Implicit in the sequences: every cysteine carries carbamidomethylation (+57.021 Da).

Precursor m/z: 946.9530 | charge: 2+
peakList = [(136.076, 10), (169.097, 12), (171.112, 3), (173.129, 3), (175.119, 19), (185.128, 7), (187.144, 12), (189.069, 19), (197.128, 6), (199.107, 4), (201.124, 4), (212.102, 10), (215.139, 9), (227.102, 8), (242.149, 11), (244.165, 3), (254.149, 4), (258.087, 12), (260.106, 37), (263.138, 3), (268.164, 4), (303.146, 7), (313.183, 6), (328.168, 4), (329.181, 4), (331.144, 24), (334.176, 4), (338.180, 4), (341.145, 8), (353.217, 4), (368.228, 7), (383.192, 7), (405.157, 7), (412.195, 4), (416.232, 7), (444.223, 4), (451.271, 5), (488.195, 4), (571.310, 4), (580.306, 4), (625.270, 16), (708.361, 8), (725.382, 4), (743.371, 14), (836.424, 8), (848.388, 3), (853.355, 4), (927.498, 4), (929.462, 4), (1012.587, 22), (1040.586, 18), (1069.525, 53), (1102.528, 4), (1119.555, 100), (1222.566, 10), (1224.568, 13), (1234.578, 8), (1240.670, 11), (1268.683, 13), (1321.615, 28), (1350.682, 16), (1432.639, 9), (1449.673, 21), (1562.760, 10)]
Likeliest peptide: GMAALQSDPWQQELYR
Conf.: secure
Mods: none
Theoretical neutral mass: 1891.8887 Da
Bonds covered: 13 of 15
Protein match: Very long-chain specific acyl-CoA dehydrogenase, mitochondrial (ACADVL, P49748)
Organism: Homo sapiens
Order not fixed by the main ion series: G1-M2, P9-W10
Fragment annotation: 1119.555 = y8; 260.106 = b3; 1321.615 = y10; 331.144 = b4; 1449.673 = y11; 189.069 = b2; 175.119 = y1; 242.149 = internal LQ; 136.076 = imm(Y); 1562.760 = y12; 1432.639 = y11-NH3; 836.424 = y6; 1234.578 = y9; 708.361 = y5; 303.146 = a4; 185.128 = internal AL; 416.232 = a5; 451.271 = y3; 444.223 = b5; 580.306 = y4; 329.181 = internal LQS; 1102.528 = y8-NH3; 412.195 = internal PWQ; 338.180 = y2

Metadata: The sample is from Homo sapiens. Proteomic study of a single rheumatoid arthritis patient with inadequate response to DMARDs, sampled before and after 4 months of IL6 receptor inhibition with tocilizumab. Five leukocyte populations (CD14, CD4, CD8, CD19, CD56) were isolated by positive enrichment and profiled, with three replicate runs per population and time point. Recorded for this sample: clinical group: rheumatoid arthritis; material: CD14+ monocytes; treatment: tocilizumab; time: 4 months; method: LC-MS/MS Q Exactive. The method of fragmentation was HCD.